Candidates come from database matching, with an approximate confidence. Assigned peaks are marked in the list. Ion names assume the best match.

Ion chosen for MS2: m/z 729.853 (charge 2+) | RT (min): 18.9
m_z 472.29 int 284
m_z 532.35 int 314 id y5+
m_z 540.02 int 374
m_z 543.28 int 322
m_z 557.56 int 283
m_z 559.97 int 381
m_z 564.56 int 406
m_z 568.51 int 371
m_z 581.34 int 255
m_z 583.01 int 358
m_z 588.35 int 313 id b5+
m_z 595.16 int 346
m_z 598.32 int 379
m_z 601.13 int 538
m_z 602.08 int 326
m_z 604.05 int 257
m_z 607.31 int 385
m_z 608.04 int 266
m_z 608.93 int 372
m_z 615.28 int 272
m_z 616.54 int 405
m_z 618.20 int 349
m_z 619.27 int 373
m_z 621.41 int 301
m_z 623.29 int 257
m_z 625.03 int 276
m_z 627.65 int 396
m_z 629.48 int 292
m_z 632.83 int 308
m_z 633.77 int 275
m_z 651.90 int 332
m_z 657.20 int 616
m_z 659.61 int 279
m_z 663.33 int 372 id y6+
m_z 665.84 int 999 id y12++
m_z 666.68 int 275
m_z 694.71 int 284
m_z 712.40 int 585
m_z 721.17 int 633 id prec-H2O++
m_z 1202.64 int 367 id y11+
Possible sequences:
  KKDDTHAMAEANK - almost certain, 99%
Chemical formula: C59H99N19O22S | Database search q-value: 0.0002

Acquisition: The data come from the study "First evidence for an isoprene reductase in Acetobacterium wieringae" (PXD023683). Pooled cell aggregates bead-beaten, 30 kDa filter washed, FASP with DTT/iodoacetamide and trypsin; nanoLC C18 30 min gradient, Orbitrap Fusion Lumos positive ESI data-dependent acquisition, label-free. Conditions of this sample: organism: enrichment culture (Acetobacterium wieringae and Comamonas sp.); material: cells; medium: H2/bicarbonate minimal medium; treatment: no isoprene; time: 10 days. Protease used: trypsin. Which instrument and fragmentation? Orbitrap Fusion Lumos and HCD. Fragment tolerance: 0.5 m/z.